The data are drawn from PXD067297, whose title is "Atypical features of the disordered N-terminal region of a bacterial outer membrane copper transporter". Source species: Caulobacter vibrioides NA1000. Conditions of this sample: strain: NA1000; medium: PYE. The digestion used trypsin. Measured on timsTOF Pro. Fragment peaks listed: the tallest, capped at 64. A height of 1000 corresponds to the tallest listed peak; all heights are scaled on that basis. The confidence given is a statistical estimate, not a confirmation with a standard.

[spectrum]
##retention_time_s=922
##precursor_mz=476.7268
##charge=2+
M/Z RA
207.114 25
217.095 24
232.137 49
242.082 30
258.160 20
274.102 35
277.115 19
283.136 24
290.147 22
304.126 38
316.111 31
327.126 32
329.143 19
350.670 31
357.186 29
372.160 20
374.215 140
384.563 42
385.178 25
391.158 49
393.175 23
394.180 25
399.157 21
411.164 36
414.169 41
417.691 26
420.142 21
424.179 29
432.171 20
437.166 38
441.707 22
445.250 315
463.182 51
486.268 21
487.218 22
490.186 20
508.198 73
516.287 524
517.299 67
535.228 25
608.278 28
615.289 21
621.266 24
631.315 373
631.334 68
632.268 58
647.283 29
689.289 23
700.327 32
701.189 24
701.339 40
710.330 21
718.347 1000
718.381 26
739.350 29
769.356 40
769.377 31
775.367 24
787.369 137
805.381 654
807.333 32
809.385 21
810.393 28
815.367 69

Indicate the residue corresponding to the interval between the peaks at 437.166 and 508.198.
Spacing 71.032 -> alanine (A), residue mass 71.037.

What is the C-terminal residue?
R, arginine.

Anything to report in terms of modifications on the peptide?
None.

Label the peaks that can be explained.
mz,ion
207.11,a2
217.10,b2-H2O
232.14,y2
274.10,SDA internal
304.13,b3-H2O
329.14,DAAA internal
350.67,y8-H2O 2+
357.19,y4-NH3
374.22,y4
437.17,b4
445.25,y5
490.19,b5-H2O
508.20,b5
516.29,y6
631.32,y7
632.27,b7-H2O
700.33,y8-H2O
718.35,y8
787.37,y9-H2O
805.38,y9

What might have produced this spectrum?
FSSDAAAAGR 99%

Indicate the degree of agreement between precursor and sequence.
We calculate m/z 476.7278, so the error is -2.1 ppm.